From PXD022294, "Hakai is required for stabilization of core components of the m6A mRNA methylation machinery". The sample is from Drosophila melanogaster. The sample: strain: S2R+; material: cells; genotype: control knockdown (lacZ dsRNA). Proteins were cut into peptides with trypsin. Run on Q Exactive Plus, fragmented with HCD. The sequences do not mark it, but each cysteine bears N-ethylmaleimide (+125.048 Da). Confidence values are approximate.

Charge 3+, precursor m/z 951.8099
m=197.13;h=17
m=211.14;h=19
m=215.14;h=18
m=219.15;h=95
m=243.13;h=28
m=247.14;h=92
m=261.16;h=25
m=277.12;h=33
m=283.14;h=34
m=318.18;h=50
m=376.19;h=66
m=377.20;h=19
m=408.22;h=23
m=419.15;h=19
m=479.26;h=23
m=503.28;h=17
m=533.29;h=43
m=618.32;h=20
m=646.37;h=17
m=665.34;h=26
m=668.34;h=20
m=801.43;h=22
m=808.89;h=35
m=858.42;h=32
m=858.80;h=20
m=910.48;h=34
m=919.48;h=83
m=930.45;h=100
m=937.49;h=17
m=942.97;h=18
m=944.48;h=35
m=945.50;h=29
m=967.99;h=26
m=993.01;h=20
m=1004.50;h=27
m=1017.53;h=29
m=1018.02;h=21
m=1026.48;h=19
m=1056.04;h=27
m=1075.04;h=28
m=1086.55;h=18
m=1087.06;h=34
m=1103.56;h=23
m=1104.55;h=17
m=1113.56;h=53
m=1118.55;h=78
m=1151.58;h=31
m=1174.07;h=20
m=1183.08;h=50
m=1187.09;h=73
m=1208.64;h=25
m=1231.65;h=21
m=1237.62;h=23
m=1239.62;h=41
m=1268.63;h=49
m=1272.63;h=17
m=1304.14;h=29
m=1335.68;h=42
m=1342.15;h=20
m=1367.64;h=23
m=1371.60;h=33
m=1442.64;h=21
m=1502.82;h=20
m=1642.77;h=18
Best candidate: VFELESDVDGM[Oxidation]ISAIKEQTLEDQLK [99%]
Protein: Microsomal triacylglycerol transfer protein (Mtp, Q9VIH3) | Residues the ladder does not order: V1-F2, G10-I12, S13-I15, E17-E21, D22-K25
Fragment matches: 219.15 -> a2, 247.14 -> b2, 1118.55 -> y20^2+, 376.19 -> b3, 1183.08 -> y21^2+, 1239.62 -> y22^2+, 910.48 -> y16^2+, 1017.53 -> y18^2+, 1304.14 -> y23^2+, 1075.04 -> y19^2+, 967.99 -> y17^2+, 1103.56 -> y9, 1231.65 -> y10, 618.32 -> b5, 1502.82 -> y13, 1174.07 -> y21-H2O^2+, 503.28 -> y4
Apparently also in the isolation window: GLFYFDNSYRPVSLEQQYIGVTEK, 3+, precursor 951.81. Ions: 318.18 -> b3, 377.20 -> y3, 533.29 -> y5, 646.37 -> y6